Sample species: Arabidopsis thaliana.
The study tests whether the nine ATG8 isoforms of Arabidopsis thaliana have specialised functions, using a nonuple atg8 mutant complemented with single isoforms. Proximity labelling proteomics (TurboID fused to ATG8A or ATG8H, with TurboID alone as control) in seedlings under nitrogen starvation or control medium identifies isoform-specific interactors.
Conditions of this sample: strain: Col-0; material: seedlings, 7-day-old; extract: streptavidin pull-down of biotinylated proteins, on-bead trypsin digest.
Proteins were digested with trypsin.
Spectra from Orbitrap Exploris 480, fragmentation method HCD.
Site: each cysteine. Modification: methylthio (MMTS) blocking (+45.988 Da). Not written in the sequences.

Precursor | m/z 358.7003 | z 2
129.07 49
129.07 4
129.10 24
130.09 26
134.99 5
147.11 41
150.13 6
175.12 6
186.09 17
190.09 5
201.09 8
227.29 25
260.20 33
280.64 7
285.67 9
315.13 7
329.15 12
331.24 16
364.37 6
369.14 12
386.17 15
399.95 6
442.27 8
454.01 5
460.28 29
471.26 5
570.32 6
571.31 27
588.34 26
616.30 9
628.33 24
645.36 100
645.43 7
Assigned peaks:
mz,ion
129.07,b2
129.10,y1-H2O
130.09,y1-NH3
147.11,y1
186.09,internal GQ
201.09,internal EA
260.20,y2
285.67,y5-H2O²⁺
315.13,internal GQE
329.15,internal QEA
331.24,y3
369.14,b4-NH3
386.17,b4
442.27,y4-H2O
460.28,y4
570.32,y5-H2O
571.31,y5-NH3
588.34,y5
628.33,y6-NH3
645.36,y6
Best hit: AGQEALK (99%)
Modifications: none
Formula: C30H53N9O11
Monoisotopic mass: 715.3865 Da
Observed mass: 715.386 Da